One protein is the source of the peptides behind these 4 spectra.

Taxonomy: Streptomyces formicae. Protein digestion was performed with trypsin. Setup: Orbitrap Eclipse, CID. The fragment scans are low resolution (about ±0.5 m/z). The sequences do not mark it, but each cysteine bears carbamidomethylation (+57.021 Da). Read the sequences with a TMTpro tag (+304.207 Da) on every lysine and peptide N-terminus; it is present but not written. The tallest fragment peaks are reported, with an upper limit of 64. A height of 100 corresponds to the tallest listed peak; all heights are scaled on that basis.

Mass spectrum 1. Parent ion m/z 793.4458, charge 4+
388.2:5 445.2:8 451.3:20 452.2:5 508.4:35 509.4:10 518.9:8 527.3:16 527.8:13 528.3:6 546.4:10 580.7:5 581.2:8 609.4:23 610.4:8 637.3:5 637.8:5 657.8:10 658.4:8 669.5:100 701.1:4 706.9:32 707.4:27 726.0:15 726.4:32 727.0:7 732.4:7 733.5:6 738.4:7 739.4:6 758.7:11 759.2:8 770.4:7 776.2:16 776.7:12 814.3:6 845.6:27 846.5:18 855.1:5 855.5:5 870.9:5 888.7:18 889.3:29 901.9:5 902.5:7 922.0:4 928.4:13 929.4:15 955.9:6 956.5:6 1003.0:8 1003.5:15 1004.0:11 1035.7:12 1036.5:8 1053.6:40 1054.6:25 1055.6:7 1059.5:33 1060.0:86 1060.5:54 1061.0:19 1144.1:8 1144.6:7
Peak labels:
y1 +K: 451.3
y2 +G: 508.4
y3 +T: 609.4
y4 +E: 738.4
y6 +AF: 956.5
y7 +P: 1053.6
y7²⁺: 527.3
y11²⁺: 929.4
y15³⁺: 776.2
b3 +VAA: 546.4
b5 +GE: 732.4
b6 +L: 845.6
b10²⁺: 657.8
b13²⁺ +EEK: 1003.5
b14²⁺ +L: 1060.0
y7-H2O: 1035.7
y1+i: 452.2
y2+i: 509.4
y3+i: 610.4
b6+i: 846.5
y7+i: 1054.6
Top hit: VAAGELPEGWEEKLPAFETGK (99%)

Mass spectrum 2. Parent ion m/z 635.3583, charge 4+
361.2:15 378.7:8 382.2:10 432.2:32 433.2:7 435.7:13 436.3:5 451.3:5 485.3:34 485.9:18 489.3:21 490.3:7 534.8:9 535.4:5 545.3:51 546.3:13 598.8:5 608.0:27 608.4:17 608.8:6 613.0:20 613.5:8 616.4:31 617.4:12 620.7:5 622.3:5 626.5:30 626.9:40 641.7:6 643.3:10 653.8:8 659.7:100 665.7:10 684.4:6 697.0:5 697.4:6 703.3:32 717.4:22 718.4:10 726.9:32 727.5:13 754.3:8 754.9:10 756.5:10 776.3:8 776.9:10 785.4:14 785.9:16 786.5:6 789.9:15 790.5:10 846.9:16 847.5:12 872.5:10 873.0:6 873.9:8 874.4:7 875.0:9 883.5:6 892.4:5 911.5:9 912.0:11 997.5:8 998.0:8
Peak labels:
y2 +WR: 361.2
y3 +A: 432.2
y4 +I: 545.3
y5 +A: 616.4
y6 +T: 717.4
y14²⁺: 785.9
b2 +AI: 489.3
b4 +PG: 643.3
b5 +L: 756.5
b9²⁺: 613.0
b11²⁺ +PA: 697.0
b13²⁺ +DA: 789.9
b14²⁺ +N: 846.9
b15²⁺ +E: 912.0
b17²⁺ +TA: 997.5
y3+i: 433.2
b2+i: 490.3
y4+i: 546.3
y5+i: 617.4
y6+i: 718.4
Top hit: AIPGLNVVRPADANETAIAWR (99%)

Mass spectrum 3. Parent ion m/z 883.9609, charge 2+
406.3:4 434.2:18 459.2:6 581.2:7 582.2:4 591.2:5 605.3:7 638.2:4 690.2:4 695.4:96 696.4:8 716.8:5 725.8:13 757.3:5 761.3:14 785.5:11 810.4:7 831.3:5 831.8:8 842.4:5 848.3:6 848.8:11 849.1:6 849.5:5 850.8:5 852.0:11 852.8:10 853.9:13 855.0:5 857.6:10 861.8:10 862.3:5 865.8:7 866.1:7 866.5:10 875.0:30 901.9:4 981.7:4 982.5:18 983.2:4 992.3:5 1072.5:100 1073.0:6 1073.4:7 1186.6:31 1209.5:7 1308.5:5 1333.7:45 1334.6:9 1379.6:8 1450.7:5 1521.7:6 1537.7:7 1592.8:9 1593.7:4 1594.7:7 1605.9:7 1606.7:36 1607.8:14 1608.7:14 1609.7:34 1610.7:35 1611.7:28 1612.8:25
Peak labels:
y5: 459.2
y7 +HV: 695.4
y8 +D: 810.4
y10 +TA: 982.5
y12 +GF: 1186.6
y13 +F: 1333.7
b1 +E: 434.2
b2 +F: 581.2
b3 +G: 638.2
b4 +F: 785.5
b7 +TAD: 1072.5
b8 +H: 1209.5
b8²⁺: 605.3
b9 +V: 1308.5
b10 +A: 1379.6
b11 +A: 1450.7
b11²⁺: 725.8
b12 +A: 1521.7
b12²⁺: 761.3
b13 +A: 1592.8
a1: 406.3
a4: 757.3
precursor-H2O²⁺: 875.0
y7+i: 696.4
y13+i: 1334.6
b13+i: 1593.7
Top hit: EFGFTADHVAAAAR (99%)

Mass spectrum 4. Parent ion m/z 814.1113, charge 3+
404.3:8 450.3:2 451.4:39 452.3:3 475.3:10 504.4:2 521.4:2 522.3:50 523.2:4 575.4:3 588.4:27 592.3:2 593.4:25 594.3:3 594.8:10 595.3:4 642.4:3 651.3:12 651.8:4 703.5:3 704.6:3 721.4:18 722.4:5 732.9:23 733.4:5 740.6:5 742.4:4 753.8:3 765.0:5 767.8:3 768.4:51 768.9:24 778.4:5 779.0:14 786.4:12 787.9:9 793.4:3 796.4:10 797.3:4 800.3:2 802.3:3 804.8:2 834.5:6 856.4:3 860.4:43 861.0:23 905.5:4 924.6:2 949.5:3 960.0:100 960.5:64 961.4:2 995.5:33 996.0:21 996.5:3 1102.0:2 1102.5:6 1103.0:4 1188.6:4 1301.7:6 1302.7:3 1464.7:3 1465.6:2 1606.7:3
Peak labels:
y1 +K: 451.4
y2 +A: 522.3
y3 +A: 593.4
y4 +Q: 721.4
y6 +AI: 905.5
b6: 949.5
b6²⁺: 475.3
b9 +PAA: 1188.6
b9²⁺: 594.8
b10 +L: 1301.7
b10²⁺: 651.3
b11 +Y: 1464.7
b11²⁺: 732.9
b12²⁺ +A: 768.4
b13 +A: 1606.7
b15²⁺ +IQ: 924.6
b16²⁺ +A: 960.0
b17²⁺ +A: 995.5
y2-H2O: 504.4
y3-H2O: 575.4
b3-H2O: 588.4
b10-H2O²⁺: 642.4
a2: 521.4
b14²⁺ or y14²⁺: 860.4
y1+i: 452.3
y2+i: 523.2
y3+i: 594.3
y4+i: 722.4
b10+i: 1302.7
b11+i: 1465.6
Top hit: EDGDLDPAALYAAIQAAK (99%)

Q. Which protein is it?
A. Transketolase (KY5_1859, A0A291Q5W8).

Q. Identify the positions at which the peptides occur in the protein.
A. EDGDLDPAALYAAIQAAK (234-251), VAAGELPEGWEEKLPAFETGK (349-369), AIPGLNVVRPADANETAIAWR (508-528), EFGFTADHVAAAAR (674-687).

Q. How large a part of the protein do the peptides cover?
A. 74/695 residues (11%).